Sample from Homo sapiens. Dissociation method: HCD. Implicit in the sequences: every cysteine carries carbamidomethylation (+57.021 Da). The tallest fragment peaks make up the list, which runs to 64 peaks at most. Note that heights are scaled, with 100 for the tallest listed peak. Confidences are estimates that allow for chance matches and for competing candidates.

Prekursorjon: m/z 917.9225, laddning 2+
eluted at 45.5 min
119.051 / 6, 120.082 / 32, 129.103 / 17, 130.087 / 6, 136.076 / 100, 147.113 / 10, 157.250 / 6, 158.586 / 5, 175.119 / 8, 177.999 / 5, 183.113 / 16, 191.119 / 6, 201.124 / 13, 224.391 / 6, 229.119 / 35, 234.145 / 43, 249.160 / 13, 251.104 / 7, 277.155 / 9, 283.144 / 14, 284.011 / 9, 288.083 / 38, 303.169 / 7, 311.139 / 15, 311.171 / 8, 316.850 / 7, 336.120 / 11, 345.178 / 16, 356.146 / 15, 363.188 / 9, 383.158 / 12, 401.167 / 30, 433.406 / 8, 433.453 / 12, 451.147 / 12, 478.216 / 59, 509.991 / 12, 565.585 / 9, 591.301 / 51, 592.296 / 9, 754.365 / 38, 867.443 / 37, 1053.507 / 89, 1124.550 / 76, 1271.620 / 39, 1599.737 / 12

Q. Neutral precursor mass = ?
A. The m/z less the proton mass (1.00728), all multiplied by 2, is 1833.830 Da.

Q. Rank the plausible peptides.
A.
1. LDGDYFAGELYLDESK	confident, 99%

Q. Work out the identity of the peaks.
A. 147.113 (y1), 234.145 (y2), 363.188 (y3), 478.216 (y4), 591.301 (y5), 754.365 (y6), 867.443 (y7), 1053.507 (y9), 1124.550 (y10), 1271.620 (y11), 229.119 (b2), 401.167 (b4), 129.103 (y1-H2O), 130.087 (y1-NH3), 345.178 (y3-H2O), 383.158 (b4-H2O), 201.124 (a2), 249.160 (int(LY-CO)), 277.155 (int(LY)), 283.144 (int(YF-CO)), 288.083 (int(DGD)), 311.139 (int(YF)), 336.120 (int(GDY)), 451.147 (int(DGDY)), 120.082 (imm(F)), 136.076 (imm(Y))

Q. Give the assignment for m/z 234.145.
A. m/z 234.145 is assigned as y2, that is, the last 2 residues (SK), charge 1+.

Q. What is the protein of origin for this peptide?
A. Prostamide/prostaglandin F synthase (PRXL2B, Q8TBF2), residues 82 to 97.